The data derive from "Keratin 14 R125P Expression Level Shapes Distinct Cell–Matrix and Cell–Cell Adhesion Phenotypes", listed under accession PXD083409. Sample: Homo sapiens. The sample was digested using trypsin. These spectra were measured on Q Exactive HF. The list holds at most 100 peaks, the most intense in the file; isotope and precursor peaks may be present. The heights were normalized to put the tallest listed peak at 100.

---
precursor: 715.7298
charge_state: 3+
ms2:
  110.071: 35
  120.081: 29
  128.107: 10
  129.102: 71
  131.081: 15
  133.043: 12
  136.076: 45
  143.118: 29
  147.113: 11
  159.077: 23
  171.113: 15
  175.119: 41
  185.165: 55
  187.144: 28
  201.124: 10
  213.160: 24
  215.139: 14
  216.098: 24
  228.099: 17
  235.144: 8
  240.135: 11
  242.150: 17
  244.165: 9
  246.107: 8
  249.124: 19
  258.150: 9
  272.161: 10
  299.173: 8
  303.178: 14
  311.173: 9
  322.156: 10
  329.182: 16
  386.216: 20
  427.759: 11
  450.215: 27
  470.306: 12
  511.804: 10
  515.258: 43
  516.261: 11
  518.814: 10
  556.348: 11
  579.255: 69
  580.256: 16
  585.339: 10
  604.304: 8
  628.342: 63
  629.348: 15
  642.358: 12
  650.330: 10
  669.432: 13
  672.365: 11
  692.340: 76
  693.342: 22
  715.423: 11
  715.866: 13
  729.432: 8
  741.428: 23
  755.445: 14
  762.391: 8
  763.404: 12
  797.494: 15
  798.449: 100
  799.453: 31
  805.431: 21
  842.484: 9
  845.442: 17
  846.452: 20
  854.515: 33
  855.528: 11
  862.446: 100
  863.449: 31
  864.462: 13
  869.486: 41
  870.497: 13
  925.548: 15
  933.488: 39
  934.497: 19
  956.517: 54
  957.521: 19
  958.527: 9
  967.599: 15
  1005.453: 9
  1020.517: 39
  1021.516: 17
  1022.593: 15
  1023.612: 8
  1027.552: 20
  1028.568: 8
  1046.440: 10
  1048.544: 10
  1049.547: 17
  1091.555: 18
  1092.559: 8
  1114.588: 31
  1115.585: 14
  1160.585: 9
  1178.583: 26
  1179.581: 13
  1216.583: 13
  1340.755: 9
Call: LVKSQLQGLSASAGLLEQM(+15.99)R (99%)
Formula: C91H161N27O30S
Mass error: +2.4 ppm
Intensity explained: 66%
Bonds covered: 16 of 19
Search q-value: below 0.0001
Protein: Laminin subunit alpha-3 (LAMA3, Q16787)
Taxon: Homo sapiens
Order not shown by the fragments: L1-V2, K3-Q5
Labelled peaks: 175.119 (y1) | 322.156 (y2) | 450.215 (y3) | 579.255 (y4) | 692.340 (y5) | 805.431 (y6) | 862.446 (y7) | 933.488 (y8) | 1020.517 (y9) | 1091.555 (y10) | 1178.583 (y11) | 213.160 (b2) | 556.348 (b5) | 669.432 (b6) | 797.494 (b7) | 854.515 (b8) | 427.759 (b8^2) | 967.599 (b9) | 1340.755 (b14) | 386.216 (y3-64) | 515.258 (y4-64) | 628.342 (y5-64) | 741.428 (y6-64) | 798.449 (y7-64) | 869.486 (y8-64) | 956.517 (y9-64) | 1027.552 (y10-64) | 1114.588 (y11-64) | 1160.585 (y11-18) | 518.814 (b10-18^2) | 185.165 (a2) | 216.098 (int. SAG) | 228.099 (int. SAS-18) | 242.150 (int. AGL) | 246.107 (int. SAS) | 272.161 (int. LSA) | 299.173 (int. LQG) | 311.173 (int. SQL-18) | 329.182 (int. SQL) | 516.261 (y4-64 iso1) | 580.256 (y4 iso1) | 629.348 (y5-64 iso1) | 693.342 (y5 iso1) | 799.453 (y7-64 iso1) | 863.449 (y7 iso1) | 870.497 (y8-64 iso1) | 934.497 (y8 iso1) | 957.521 (y9-64 iso1) | 958.527 (y9-64 iso2) | 1021.516 (y9 iso1) | 1092.559 (y10 iso1) | 1115.585 (y11-64 iso1) | 1179.581 (y11 iso1)